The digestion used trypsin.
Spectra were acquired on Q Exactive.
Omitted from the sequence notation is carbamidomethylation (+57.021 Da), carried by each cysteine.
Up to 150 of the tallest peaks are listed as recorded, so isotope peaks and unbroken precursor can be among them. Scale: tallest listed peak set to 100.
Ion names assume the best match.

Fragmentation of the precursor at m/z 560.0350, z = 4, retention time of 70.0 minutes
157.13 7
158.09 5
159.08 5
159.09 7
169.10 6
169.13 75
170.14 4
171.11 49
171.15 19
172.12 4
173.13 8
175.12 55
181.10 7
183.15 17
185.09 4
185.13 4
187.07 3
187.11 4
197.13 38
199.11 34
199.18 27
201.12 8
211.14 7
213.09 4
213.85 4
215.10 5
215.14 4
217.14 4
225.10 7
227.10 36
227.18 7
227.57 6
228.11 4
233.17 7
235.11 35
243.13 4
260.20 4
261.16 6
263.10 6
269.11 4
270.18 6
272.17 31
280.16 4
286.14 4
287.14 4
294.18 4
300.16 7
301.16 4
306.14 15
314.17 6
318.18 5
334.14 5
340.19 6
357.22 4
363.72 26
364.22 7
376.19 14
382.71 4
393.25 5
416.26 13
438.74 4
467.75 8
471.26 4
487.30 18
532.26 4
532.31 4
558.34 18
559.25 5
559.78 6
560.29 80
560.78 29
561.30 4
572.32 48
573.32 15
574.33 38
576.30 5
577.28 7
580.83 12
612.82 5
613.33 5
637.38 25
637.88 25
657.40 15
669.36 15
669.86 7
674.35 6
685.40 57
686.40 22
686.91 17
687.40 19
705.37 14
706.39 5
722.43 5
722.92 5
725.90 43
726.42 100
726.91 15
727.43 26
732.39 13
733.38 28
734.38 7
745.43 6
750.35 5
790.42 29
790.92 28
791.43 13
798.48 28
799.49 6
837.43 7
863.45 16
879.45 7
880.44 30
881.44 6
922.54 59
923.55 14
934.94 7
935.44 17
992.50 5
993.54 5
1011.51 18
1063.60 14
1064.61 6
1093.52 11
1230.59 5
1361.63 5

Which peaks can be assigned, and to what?
y1+ +R = 175.12; y3+ +LQ = 416.26; y4+ +A = 487.30; y5+ +S = 574.33; y6+ +M = 705.37; y8+ +SA = 863.45; y10+ +TE = 1093.52; y11+ +H = 1230.59; y12+ +M = 1361.63; y17++ = 934.94; b2+ +VA = 171.11; b3+ +V = 270.18; y1-NH3+ = 158.09; b2+ M+1 = 172.12

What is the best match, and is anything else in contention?
VAVVDALAHMHTESAMSALQR
Posterior probability: 0.99
Other contenders: none in contention

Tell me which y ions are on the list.
y1, y3, y4, y5, y6, y8, y10, y11, y12 and y17.